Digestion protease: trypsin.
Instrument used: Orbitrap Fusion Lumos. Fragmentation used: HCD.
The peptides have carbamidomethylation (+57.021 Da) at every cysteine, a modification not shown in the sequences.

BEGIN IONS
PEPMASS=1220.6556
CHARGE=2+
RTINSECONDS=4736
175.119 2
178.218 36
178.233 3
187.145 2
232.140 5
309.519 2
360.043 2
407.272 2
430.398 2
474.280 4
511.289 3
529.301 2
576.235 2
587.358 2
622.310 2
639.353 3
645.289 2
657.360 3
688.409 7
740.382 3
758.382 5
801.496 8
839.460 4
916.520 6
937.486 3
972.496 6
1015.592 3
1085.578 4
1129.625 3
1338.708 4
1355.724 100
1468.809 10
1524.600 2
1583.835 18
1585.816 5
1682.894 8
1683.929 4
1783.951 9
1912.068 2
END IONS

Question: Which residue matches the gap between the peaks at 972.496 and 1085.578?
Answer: The gap comes to 113.082. The residue that fits is leucine or isoleucine (L/I), residue mass 113.084.

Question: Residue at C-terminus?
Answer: Arginine, i.e. R.

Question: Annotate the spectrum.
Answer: 175.119: y1 +R; 232.140: y2 +G; 474.280: y3 +K(gg); 587.358: y4 +L; 688.409: y5 +T; 801.496: y6 +I; 916.520: y7 +D; 1015.592: y8 +V; 1129.625: y9 +N; 1355.724: y11 +PE; 1468.809: y12 +I; 1583.835: y13 +D; 1682.894: y14 +V; 1783.951: y15 +T; 529.301: b5; 657.360: b6 +Q; 972.496: b9 +TVD; 1085.578: b10 +I; 1338.708: y11-NH3; 511.289: b5-H2O; 639.353: b6-H2O; 740.382: b7-H2O; 839.460: b8-H2O; 187.145: a2

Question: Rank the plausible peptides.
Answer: TILSNQTVDIPENVDITLK(gg)GR (99%)

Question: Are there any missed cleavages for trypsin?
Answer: Zero.